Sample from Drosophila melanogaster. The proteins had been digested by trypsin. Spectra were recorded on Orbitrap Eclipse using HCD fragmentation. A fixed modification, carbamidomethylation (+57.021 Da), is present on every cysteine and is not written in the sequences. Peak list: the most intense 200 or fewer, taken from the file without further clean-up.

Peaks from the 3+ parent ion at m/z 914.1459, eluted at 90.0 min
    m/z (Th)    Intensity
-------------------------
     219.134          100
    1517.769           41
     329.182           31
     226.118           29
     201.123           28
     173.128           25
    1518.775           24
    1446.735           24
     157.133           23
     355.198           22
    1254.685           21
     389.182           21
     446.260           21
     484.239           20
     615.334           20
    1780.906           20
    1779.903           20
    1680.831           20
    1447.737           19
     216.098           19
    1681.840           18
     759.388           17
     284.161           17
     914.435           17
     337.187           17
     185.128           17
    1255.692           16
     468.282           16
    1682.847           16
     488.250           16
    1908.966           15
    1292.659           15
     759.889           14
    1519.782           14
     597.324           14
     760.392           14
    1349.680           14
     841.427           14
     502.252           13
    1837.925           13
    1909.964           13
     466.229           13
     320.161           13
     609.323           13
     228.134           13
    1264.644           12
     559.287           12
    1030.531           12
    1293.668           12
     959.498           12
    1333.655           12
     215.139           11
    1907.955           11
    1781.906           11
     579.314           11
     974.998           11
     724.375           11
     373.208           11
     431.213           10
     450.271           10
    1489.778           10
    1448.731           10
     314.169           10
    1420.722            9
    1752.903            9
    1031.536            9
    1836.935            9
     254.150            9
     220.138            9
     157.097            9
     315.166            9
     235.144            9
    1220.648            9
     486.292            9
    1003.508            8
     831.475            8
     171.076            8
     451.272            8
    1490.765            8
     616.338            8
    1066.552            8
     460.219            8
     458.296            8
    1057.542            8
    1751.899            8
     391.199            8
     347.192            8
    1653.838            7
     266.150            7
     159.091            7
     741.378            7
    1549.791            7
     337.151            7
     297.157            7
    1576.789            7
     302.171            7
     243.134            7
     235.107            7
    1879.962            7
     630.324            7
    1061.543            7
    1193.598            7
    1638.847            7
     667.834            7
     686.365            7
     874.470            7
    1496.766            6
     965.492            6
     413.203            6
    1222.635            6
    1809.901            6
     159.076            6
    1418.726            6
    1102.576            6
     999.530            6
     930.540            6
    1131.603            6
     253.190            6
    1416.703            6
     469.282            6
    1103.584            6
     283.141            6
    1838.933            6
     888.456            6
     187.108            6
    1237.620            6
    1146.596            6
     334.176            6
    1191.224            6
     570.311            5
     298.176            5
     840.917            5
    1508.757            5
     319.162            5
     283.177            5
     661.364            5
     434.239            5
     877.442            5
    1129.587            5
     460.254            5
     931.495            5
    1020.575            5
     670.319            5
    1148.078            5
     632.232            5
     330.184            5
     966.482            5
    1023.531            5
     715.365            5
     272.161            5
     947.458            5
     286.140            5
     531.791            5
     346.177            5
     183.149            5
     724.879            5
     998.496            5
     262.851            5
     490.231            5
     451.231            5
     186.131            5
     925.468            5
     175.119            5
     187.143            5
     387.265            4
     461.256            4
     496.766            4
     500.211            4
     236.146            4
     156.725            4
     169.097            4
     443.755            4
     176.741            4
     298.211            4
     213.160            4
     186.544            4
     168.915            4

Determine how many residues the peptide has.
Residue count: 26.

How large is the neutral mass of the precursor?
Computed: 2739.416 Da. Method: (m/z − 1.00728) × 3.

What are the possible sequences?
1. ALSTLEPQYVAAFEAERALAYVGASI: very strong, 99%

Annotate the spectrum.
157.133 a2+ | 185.128 b2+ | 186.131 b2+ iso1 | 201.123 y2-H2O+ | 216.098 internal GAS | 219.134 y2+ | 220.138 y2+ iso1 | 228.134 internal VGA | 254.150 b3-H2O+ | 272.161 b3+ | 284.161 internal LST-H2O | 302.171 internal LST | 315.166 internal VGAS | 320.161 internal YVG | 329.182 y4-H2O+ | 330.184 y4-H2O+ iso1 | 334.176 internal YVA | 347.192 y4+ | 355.198 b4-H2O+ | 373.208 b4+ | 389.182 internal PQY | 391.199 internal QYV | 431.213 internal STLE | 446.260 y5+ | 458.296 a5+ | 468.282 b5-H2O+ | 469.282 b5-H2O+ iso1 | 486.292 b5+ | 488.250 internal PQYV | 559.287 internal PQYVA | 597.324 b6-H2O+ | 609.323 y6+ | 615.334 b6+ | 616.338 b6+ iso1 | 630.324 internal PQYVAA | 965.492 b18-H2O++ | 1003.508 b9+ | 1020.575 y10+ | 1057.542 b20-H2O++ | 1066.552 b20++ | 1102.576 b10+ | 1103.584 b10+ iso1 | 1131.603 y11-H2O+ | 1148.078 b21++ | 1496.766 y14+ | 1549.791 y15-H2O+ | 1638.847 y16+

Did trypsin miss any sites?
After R17; 1 in total.